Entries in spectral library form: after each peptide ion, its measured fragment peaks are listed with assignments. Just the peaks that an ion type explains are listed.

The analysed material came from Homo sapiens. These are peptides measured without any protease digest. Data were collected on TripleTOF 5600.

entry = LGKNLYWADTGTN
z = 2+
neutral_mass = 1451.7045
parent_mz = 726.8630
133.063, 96 (y1)
216.102, 38 (y2-H2O)
217.084, 50 (y2-NH3)
234.110, 67 (y2)
260.127, 24 (int(TGT))
273.119, 45 (y3-H2O)
291.132, 30 (y3)
374.169, 44 (y4-H2O)
395.243, 26 (b4-H2O)
396.230, 41 (b4-NH3)
526.334, 60 (b5)
560.231, 25 (y6-H2O)
578.240, 30 (y6)
672.372, 29 (b6-NH3)
689.398, 94 (b6)
746.312, 25 (y7-H2O)
764.324, 35 (y7)
875.481, 100 (b7)
927.396, 25 (y8)
946.510, 70 (b8)
1061.543, 39 (b9)
1162.589, 23 (b10)
1219.622, 28 (b11)
1320.660, 24 (b12)
Confidence: firm

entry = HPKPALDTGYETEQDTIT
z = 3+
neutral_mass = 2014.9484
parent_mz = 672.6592
110.072, 30 (imm(H))
136.073, 26 (imm(Y))
215.136, 12 (y2-H2O)
217.079, 14 (int(DT))
226.153, 12 (int(PK))
235.116, 36 (b2)
244.092, 19 (int(QD))
345.207, 22 (b3-H2O)
397.206, 20 (int(PALD))
605.302, 24 (b11++)
711.339, 22 (b13-H2O++)
759.408, 18 (b7)
784.369, 16 (b14++)
883.394, 36 (b16-H2O++)
899.472, 15 (b9-H2O)
917.484, 18 (b9)
948.948, 15 (b17++)
1080.538, 25 (b10)
1209.585, 13 (b11)
1292.612, 35 (b12-H2O)
1310.657, 27 (b12)
1421.695, 14 (b13-H2O)
1439.663, 41 (b13)
1567.754, 16 (b14)
1682.763, 41 (b15)
1765.817, 100 (b16-H2O)
1783.828, 75 (b16)
Confidence: firm

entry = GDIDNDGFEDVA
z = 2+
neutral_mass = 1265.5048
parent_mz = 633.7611
189.125, 31 (y2)
286.139, 18 (b3)
401.172, 24 (b4)
515.219, 23 (b5)
630.238, 28 (b6)
670.222, 31 (b7-NH3)
687.259, 24 (b7)
817.299, 30 (b8-NH3)
834.325, 25 (b8)
946.342, 20 (b9-NH3)
1060.384, 49 (b10-H2O)
1078.394, 100 (b10)
Confidence: firm